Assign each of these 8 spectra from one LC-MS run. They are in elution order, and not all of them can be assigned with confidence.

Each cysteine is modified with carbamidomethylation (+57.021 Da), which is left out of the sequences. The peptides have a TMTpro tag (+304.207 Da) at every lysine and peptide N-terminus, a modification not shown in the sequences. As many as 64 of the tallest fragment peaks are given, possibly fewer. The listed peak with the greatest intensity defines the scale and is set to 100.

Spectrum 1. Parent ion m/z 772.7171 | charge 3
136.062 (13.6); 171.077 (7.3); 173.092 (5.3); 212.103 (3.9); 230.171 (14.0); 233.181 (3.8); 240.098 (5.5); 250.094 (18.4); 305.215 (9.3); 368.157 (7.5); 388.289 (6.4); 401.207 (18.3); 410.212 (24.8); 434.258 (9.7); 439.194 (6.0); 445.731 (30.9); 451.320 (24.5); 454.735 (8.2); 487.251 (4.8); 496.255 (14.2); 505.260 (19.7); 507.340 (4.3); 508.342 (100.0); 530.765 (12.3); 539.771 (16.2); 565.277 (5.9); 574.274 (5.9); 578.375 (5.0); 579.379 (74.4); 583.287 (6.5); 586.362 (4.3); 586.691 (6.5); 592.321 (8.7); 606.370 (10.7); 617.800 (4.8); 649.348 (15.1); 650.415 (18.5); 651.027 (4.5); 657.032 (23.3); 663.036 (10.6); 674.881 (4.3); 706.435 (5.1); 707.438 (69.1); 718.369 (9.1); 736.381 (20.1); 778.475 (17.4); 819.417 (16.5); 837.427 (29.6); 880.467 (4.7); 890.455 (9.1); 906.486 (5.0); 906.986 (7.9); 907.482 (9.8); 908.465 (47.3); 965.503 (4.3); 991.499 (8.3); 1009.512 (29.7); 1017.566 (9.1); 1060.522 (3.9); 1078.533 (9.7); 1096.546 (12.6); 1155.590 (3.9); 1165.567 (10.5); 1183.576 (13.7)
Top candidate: EGTGSTATSSSS[+79.9663]TAGAAGK
Posterior probability: 40%
Close rivals: EGTGSTATSSS[+79.9663]STAGAAGK (confidence 20%); EGTGSTATSSSST[+79.9663]AGAAGK (confidence 15%); EGTGSTATSS[+79.9663]SSTAGAAGK (confidence 10%)
Too few site-determining ions to place the modification firmly.
Assignments (top candidate):
TA internal: 173.09
whole tag: 305.22
b1: 434.26
y1: 451.32
y2: 508.34
y3: 579.38
b3: 592.32
b4: 649.35
y4: 650.42
y5: 707.44
b5-H2O: 718.37
b5: 736.38
y6: 778.48
b6-H2O: 819.42
b6: 837.43
a7: 880.47
b7-H2O: 890.46
b7: 908.47
b8-H2O: 991.50
b8: 1009.51
b9-H2O: 1078.53
b9: 1096.55
a10: 1155.59
b10-H2O: 1165.57
b10: 1183.58

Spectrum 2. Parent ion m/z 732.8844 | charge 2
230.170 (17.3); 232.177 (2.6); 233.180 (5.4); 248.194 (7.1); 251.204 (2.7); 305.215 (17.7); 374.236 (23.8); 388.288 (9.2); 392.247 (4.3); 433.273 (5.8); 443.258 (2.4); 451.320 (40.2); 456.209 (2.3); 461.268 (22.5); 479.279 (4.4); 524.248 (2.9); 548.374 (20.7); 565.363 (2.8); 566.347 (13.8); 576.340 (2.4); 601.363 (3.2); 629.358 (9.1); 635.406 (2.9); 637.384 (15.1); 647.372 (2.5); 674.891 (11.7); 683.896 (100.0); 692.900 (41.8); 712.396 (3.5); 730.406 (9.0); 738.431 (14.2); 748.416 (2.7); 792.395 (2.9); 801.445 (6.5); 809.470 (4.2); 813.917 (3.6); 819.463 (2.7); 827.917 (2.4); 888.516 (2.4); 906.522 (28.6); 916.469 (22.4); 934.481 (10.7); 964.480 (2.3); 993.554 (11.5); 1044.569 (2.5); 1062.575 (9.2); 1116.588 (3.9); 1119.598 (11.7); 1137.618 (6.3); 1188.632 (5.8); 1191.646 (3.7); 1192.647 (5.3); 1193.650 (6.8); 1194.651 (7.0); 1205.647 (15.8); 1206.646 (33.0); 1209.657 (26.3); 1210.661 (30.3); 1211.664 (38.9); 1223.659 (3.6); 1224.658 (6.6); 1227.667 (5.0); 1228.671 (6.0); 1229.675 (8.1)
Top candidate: S[+79.9663]SPATADK
Posterior probability: 60%
Close rivals: SS[+79.9663]PATADK (confidence 35%)
Too few site-determining ions to place the modification firmly.
Assignments (top candidate):
whole tag: 305.22
y1: 451.32
PATAD internal: 456.21
b2-H3PO4: 461.27
y2: 566.35
b4-H3PO4: 629.36
y3: 637.38
parent-H3PO4^2: 683.90
b5-H3PO4: 730.41
y4: 738.43
b6-H3PO4: 801.45
y5: 809.47
y6-H2O: 888.52
y6: 906.52
b7-H3PO4: 916.47
y7: 993.55

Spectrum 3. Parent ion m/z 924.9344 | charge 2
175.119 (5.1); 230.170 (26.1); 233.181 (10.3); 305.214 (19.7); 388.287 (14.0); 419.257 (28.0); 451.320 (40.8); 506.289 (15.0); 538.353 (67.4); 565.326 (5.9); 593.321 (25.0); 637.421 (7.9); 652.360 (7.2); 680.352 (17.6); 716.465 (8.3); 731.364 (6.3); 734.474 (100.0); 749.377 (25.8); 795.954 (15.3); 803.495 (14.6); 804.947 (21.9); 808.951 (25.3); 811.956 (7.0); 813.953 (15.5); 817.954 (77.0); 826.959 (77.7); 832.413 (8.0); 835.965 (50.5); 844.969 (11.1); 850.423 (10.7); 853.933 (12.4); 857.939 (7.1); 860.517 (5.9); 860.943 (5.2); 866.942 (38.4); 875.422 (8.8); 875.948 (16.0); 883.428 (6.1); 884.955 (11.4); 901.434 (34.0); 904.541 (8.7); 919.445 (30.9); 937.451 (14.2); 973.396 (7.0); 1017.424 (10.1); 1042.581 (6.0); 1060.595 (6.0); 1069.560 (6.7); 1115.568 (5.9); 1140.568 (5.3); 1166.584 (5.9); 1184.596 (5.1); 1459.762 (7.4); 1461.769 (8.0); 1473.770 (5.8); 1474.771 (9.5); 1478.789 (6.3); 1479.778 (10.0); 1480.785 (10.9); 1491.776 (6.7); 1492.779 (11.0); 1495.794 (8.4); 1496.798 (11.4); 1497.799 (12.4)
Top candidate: NSSSS[+79.9663]TS[+79.9663]PVSK
Posterior probability: 95%
Modified residues: phosphorylation on S5 and phosphorylation on S7 | Theoretical neutral mass: 1847.8564 Da
Assignments:
whole tag: 305.21
b1: 419.26
y1: 451.32
b2: 506.29
y2: 538.35
a3: 565.33
b3: 593.32
y3: 637.42
a4: 652.36
b4: 680.35
y4-H2O: 716.47
y4: 734.47
b5-H3PO4: 749.38
y5-H3PO4: 803.50
b6-H3PO4: 850.42
parent-H3PO4^2: 875.95
y6-H3PO4: 904.54
b7-H3PO4: 1017.42

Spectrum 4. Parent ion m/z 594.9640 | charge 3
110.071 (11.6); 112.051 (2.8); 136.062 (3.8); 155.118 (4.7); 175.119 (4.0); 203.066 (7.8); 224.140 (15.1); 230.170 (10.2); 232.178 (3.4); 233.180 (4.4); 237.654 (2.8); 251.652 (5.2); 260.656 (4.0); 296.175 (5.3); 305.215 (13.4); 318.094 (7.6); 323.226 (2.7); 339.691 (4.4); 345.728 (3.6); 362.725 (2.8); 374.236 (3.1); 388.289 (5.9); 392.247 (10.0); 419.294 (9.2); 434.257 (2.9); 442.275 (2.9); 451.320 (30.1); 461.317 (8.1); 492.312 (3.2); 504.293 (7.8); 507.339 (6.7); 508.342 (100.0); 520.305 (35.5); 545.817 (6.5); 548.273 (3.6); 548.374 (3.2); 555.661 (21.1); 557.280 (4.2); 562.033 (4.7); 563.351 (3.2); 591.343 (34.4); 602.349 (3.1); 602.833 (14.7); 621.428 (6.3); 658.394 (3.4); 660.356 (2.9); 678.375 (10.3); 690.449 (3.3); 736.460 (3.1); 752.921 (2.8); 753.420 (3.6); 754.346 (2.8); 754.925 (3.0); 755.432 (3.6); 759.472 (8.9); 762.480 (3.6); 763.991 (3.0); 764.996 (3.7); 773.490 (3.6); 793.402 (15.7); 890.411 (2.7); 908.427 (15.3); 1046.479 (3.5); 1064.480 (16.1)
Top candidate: SQASDDSS[+79.9663]LGK
Posterior probability: 85%
Close rivals: SQASDDS[+79.9663]SLGK (confidence 10%)
Too few site-determining ions to place the modification firmly.
Modified residues: phosphorylation on S8 | Theoretical neutral mass: 1781.8694 Da
Assignments (top candidate):
SD internal: 203.07
whole tag: 305.22
SDD internal: 318.09
y4-H3PO4^2: 345.73
b1: 392.25
y1: 451.32
a2: 492.31
y2: 508.34
b2: 520.31
a3: 563.35
b3: 591.34
y3: 621.43
b4: 678.38
y4-H3PO4: 690.45
b5: 793.40
b6-H2O: 890.41
b6: 908.43
b8-H3PO4: 1064.48

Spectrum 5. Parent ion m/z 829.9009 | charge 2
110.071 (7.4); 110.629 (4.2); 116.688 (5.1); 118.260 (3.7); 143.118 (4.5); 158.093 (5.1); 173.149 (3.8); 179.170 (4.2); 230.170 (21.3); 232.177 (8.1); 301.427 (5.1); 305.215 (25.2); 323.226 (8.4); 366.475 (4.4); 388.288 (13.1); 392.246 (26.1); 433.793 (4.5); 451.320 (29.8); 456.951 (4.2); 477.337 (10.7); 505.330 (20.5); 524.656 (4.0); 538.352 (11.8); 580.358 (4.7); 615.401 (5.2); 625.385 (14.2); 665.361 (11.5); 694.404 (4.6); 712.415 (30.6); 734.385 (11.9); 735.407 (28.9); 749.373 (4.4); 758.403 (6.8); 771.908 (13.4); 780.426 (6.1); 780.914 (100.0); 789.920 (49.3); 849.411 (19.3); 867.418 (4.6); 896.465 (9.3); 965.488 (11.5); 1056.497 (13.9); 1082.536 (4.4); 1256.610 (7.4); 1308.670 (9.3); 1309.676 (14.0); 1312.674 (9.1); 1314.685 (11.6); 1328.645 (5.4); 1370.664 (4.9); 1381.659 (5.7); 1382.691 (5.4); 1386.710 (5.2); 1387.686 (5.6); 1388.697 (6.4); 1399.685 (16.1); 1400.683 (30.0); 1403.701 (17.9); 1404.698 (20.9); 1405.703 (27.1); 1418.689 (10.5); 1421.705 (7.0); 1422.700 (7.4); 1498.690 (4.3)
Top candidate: SICS[+79.9663]DSSSK
Posterior probability: 75%
Close rivals: SICSDS[+79.9663]SSK (confidence 20%)
Too few site-determining ions to place the modification firmly.
Assignments (top candidate):
whole tag: 305.22
b1: 392.25
y1: 451.32
a2: 477.34
b2: 505.33
y2: 538.35
y3: 625.39
b3: 665.36
y4-H2O: 694.40
y4: 712.42
b4-H3PO4: 734.39
parent-H3PO4^2: 780.91
b5-H3PO4: 849.41
y6-H3PO4: 896.47
y7-H3PO4: 1056.50

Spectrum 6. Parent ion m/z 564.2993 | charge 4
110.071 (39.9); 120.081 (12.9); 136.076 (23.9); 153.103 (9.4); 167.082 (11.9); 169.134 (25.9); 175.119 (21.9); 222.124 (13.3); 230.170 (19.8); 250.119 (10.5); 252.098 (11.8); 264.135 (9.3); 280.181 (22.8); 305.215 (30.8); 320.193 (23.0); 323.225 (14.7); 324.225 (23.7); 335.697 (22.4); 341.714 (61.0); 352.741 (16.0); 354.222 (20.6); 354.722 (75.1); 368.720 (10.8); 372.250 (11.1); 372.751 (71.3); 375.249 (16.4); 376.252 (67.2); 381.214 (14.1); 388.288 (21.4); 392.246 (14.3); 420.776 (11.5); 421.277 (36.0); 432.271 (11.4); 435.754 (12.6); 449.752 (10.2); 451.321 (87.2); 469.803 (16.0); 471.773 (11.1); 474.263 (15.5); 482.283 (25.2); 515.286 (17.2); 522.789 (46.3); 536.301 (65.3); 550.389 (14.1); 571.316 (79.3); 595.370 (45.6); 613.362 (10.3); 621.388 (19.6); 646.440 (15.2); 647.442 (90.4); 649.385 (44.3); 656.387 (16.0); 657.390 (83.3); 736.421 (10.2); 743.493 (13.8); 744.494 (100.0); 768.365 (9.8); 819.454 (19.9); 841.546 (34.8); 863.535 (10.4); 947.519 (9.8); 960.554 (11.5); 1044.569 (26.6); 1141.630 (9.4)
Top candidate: SSGLST[+79.9663]PVPPSAGHLAHVR
Posterior probability: 90%
Close rivals: SSGLS[+79.9663]TPVPPSAGHLAHVR (confidence 5%)
Too few site-determining ions to place the modification firmly.
Modified residues: phosphorylation on T6 | Theoretical neutral mass: 2253.1592 Da
Assignments (top candidate):
imm(H): 110.07
y1: 175.12
whole tag: 305.22
y11^3: 381.21
b1: 392.25
y9^2: 474.26
y4: 482.28
y10^2: 522.79
b3: 536.30
y11^2: 571.32
y5: 595.37
a4: 621.39
b4: 649.39
b5: 736.42
b6-H3PO4: 819.45
y9: 947.52
y10: 1044.57
y11: 1141.63

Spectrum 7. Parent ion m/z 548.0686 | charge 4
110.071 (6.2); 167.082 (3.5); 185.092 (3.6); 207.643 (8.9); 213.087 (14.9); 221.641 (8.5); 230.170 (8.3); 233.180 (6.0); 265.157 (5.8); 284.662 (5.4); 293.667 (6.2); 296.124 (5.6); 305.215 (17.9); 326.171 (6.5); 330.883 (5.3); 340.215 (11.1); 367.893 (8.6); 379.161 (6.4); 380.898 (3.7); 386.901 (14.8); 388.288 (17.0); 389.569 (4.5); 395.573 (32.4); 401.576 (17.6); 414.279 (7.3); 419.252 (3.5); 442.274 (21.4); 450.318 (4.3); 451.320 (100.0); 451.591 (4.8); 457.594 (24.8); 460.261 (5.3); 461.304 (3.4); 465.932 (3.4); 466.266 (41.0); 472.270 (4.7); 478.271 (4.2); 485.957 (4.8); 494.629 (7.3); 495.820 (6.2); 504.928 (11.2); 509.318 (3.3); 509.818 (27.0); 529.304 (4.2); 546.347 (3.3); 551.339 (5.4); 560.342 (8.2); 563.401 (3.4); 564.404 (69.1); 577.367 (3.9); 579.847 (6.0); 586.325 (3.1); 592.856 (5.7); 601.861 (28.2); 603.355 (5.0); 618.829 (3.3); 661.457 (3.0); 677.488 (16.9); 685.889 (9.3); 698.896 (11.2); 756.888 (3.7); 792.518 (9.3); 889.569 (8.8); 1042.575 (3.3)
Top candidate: HSGKTT[+79.9663]PDIIK
Posterior probability: 85%
Close rivals: HSGKT[+79.9663]TPDIIK (confidence 15%)
Too few site-determining ions to place the modification firmly.
Modified residues: phosphorylation on T6 | Theoretical neutral mass: 2188.2439 Da
Assignments (top candidate):
imm(H): 110.07
PD-CO internal: 185.09
PD internal: 213.09
b1^2: 221.64
b2^2: 265.16
b3-H2O^2: 284.66
b3^2: 293.67
whole tag: 305.22
PDI internal: 326.17
b4^3: 340.22
a1: 414.28
b1: 442.27
y1: 451.32
b8^3: 504.93
b4^2: 509.82
b2: 529.30
b5-H2O^2: 551.34
b5^2: 560.34
y2: 564.40
SGK internal: 577.37
b3: 586.33
b6-H3PO4^2: 601.86
y3: 677.49
b8^2: 756.89
y4: 792.52
y5: 889.57

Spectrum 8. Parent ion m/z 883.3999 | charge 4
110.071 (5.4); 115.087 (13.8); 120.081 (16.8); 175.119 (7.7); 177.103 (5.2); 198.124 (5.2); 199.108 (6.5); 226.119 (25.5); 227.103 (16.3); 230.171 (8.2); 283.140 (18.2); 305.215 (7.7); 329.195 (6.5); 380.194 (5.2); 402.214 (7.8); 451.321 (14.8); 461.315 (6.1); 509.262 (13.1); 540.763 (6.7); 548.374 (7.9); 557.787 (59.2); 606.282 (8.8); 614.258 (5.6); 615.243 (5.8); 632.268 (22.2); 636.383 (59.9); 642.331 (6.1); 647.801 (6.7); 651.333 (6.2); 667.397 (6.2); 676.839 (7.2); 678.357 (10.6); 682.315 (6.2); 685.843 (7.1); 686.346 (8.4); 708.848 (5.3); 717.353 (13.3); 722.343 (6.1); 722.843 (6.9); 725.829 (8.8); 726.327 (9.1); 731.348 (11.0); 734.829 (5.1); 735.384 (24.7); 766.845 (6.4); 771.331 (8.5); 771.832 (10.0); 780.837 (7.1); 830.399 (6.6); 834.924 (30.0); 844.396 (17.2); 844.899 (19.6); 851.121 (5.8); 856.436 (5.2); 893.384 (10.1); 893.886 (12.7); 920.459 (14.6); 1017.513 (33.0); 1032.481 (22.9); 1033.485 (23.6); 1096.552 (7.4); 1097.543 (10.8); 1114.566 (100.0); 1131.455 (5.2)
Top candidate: RHS[+79.9663]VSEMTSCPEPQGFSDPPGQGPTGTFR
Posterior probability: 50%
Close rivals: RHSVS[+79.9663]EMTSCPEPQGFSDPPGQGPTGTFR (confidence 35%)
Too few site-determining ions to place the modification firmly.
Assignments (top candidate):
imm(H): 110.07
imm(F): 120.08
y1: 175.12
PQ-CO internal: 198.12
PT internal: 199.11
PQ internal: 226.12
PE internal: 227.10
PQG internal: 283.14
whole tag: 305.22
PPGQ internal: 380.19
b1: 461.32
y10^2: 509.26
b6^2: 540.76
y11^2: 557.79
b7^2: 606.28
PQGFSD internal: 632.27
b8-H2O^2: 647.80
b9-H3PO4^2: 651.33
b3-H3PO4: 667.40
y6: 678.36
b10-H3PO4^2: 731.35
y7: 735.38
b10-H2O^2: 771.33
b10-NH3^2: 771.83
b12-H3PO4^2: 844.40
b12-H3PO4^2 13C: 844.90
b12^2: 893.38
b12^2 13C: 893.89
y9: 920.46
y10: 1017.51
y11-H2O: 1096.55
y11-NH3: 1097.54
y11: 1114.57

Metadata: This sample is of Homo sapiens origin. The sample: strain: HEC-50B; material: cells; time: 12 days culture; extract: phosphopeptides (Fe-NTA enrichment); mixed conditions: wild type and MAPK14 knockout, 2D monolayer and 3D spheroid; fraction: 3. Cleaved with trypsin. The spectra come from Orbitrap Exploris 480, and fragmentation was by HCD.